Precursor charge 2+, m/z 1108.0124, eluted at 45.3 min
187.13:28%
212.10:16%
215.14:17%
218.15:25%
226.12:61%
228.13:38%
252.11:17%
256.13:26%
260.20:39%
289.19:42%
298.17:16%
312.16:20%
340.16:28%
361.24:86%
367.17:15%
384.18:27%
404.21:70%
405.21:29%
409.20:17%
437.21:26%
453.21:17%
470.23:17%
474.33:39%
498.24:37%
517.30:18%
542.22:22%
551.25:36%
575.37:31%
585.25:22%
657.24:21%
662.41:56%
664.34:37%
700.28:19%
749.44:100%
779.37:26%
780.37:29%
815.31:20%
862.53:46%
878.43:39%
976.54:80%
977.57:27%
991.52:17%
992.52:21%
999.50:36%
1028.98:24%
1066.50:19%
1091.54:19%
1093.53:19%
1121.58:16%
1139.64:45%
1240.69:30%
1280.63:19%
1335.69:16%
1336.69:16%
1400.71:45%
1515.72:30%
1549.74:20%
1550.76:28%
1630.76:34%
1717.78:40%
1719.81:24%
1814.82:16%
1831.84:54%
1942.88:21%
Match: [Carbamidomethyl]-TPQNSDDC[Carbamidomethyl]TYNLSSTLTLK (0.70)
Measured neutral mass: 2214.010 Da
Ion assignments:
m/z 215.14: int TL
m/z 226.12: int PQ
m/z 228.13: a2
m/z 256.13: b2
m/z 260.20: y2
m/z 340.16: int PQN
m/z 361.24: y3
m/z 384.18: b3
m/z 470.23: a4
m/z 474.33: y4
m/z 498.24: b4
m/z 542.22: int PQNSD
m/z 575.37: y5
m/z 657.24: int PQNSDD
m/z 662.41: y6
m/z 700.28: b6
m/z 749.44: y7
m/z 815.31: b7
m/z 862.53: y8
m/z 1028.98: y18^2+
m/z 1139.64: y10
m/z 1240.69: y11
m/z 1400.71: y12
m/z 1515.72: y13
m/z 1630.76: y14
m/z 1717.78: y15
m/z 1814.82: y16-NH3
m/z 1831.84: y16
m/z 1942.88: y17-NH3

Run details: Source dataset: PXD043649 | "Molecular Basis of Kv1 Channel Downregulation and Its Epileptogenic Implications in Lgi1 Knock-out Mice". Source organism: Mus musculus. Recorded for this sample: extract: anti-Kv1.2 immunoprecipitate (CHAPS-solubilised). Digest: trypsin. Spectrometer: Q Exactive.